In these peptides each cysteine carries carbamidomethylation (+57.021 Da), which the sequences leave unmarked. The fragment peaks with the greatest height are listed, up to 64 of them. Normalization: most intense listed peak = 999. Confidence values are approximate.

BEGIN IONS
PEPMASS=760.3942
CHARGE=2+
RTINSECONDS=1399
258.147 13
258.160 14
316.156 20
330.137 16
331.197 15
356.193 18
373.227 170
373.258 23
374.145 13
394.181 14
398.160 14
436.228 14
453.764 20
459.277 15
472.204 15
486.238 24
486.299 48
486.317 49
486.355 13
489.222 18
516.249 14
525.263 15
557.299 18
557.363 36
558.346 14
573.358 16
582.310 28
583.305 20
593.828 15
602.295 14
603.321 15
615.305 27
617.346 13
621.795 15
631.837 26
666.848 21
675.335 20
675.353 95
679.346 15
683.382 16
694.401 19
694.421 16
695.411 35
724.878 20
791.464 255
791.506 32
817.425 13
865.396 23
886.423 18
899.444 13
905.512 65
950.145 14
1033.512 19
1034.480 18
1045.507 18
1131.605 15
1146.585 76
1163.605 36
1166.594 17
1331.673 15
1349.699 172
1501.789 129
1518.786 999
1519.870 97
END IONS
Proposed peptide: AVSVEENPHAIPTR
Reliability: 0.99
Chemical formula: C65H106N20O22
Intensity explained: 37%
Bonds covered: 9 of 13
Precursor neutral mass: 1518.774 Da
Order taken from the database: H9-A10, P12-R14
Matched peaks: 373.227 -> y3 | 486.299 -> y4 | 694.401 -> y6 | 791.464 -> y7 | 905.512 -> y8 | 1163.605 -> y10 | 582.310 -> y10++ | 631.837 -> y11++ | 1349.699 -> y12 | 675.353 -> y12++ | 724.878 -> y13++ | 258.147 -> b3 | 615.305 -> b6 | 1034.480 -> b10 | 258.160 -> y2-H2O | 356.193 -> y3-NH3 | 1146.585 -> y10-NH3 | 1331.673 -> y12-H2O | 666.848 -> y12-NH3++ | 316.156 -> int(SVE) | 617.346 -> int(PHAIPT)

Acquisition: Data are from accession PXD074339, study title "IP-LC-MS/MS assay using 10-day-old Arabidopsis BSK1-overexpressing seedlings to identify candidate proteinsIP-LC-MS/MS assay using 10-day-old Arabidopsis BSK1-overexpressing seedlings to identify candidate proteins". The biological source of the sample is Arabidopsis thaliana. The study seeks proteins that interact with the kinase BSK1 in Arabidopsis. Recorded for this sample: material: seedlings; time: 10 days; extract: anti-GFP immunoprecipitation. The peptides result from digestion with trypsin. The instrument was timsTOF Pro, and the fragmentation method was CID.